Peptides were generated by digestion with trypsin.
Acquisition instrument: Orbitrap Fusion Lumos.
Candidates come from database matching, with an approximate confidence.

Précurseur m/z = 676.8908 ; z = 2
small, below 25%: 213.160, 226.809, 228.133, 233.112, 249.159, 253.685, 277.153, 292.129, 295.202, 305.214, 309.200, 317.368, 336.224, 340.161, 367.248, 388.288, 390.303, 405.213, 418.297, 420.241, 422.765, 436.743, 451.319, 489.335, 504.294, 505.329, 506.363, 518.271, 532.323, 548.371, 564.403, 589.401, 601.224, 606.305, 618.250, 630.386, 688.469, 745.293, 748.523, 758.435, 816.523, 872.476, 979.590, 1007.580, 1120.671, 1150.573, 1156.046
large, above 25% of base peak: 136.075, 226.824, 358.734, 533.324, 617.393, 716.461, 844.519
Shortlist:
#1 (tmtpro)-IAQVQYLVD (prob. 0.99)
Molecular formula: C56[13C]7H102N12[15N]2O18
Share of listed intensity explained: 57%
Bond coverage: 7 of 8
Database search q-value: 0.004
Peptide ends: one end was not made by the enzyme
Interpreted peaks:
y2 233.112
b1 418.297
b2 489.335
b3 617.393
b4 716.461
b5 844.519
b6 1007.580
b7 1120.671
a1 390.303
a3 589.401
a4 688.469
a5 816.523
a6 979.590
int. LV 213.160
int. QV 228.133
int. YL-CO 249.159
int. YL 277.153
int. QY 292.129
int. QYL 405.213
imm Y 136.075
whole tag 305.214